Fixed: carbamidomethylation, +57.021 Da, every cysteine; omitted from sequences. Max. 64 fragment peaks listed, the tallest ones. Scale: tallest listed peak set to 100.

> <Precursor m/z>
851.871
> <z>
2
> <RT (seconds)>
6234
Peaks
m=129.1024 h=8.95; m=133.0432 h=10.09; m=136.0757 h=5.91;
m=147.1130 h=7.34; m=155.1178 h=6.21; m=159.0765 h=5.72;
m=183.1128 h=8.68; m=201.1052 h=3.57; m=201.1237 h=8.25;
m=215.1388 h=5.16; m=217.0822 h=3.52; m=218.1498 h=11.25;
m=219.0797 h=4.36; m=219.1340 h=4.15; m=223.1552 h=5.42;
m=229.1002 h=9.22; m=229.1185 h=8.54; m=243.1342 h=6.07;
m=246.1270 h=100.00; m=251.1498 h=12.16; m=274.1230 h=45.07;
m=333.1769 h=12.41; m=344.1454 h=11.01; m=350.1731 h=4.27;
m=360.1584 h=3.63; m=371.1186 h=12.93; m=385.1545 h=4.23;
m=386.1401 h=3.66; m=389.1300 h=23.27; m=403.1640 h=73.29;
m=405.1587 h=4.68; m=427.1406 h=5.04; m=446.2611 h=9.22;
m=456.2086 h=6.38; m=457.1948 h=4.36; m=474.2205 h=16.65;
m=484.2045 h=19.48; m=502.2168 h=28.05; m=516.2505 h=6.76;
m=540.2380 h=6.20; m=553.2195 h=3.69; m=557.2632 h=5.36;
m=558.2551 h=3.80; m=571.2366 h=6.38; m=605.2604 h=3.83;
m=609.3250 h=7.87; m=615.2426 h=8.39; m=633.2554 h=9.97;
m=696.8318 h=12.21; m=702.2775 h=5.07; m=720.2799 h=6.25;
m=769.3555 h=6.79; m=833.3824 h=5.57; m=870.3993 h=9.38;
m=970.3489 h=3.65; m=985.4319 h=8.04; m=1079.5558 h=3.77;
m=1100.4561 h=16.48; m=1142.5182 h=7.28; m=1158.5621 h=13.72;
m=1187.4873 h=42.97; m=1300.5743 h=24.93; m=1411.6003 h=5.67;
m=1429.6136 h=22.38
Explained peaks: y1 +K = 147.1130; y2 +A = 218.1498; y3 +D = 333.1769; y4 +L = 446.2611; y5 +Y = 609.3250; y6 +C = 769.3555; y7 +T = 870.3993; y8 +D = 985.4319; y9 +D = 1100.4561; y10 +S = 1187.4873; y11 +L = 1300.5743; y12 +E = 1429.6136; b2 +CL = 274.1230; b3 +E = 403.1640; b4 +L = 516.2505; y1-H2O = 129.1024; y2-NH3 = 201.1237; y12-H2O = 1411.6003; b3-H2O = 385.1545; a1 = 133.0432; a2 = 246.1270; internal LE-CO = 215.1388; internal DT = 217.0822; internal LD = 229.1185; internal LE = 243.1342; imm(Y) = 136.0757
ID: CLELSDDTCYLDAK - very strong
Modified residues: only the fixed ones
Theoretical neutral mass: 1701.7226 Da
Explained intensity: 60%
Bond coverage: 12 of 13
Species: Homo sapiens
Residues the ladder does not order: C1-L2

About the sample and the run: Organism of origin: Homo sapiens. Digestion of the proteins employed trypsin. Fragmentation technique: HCD.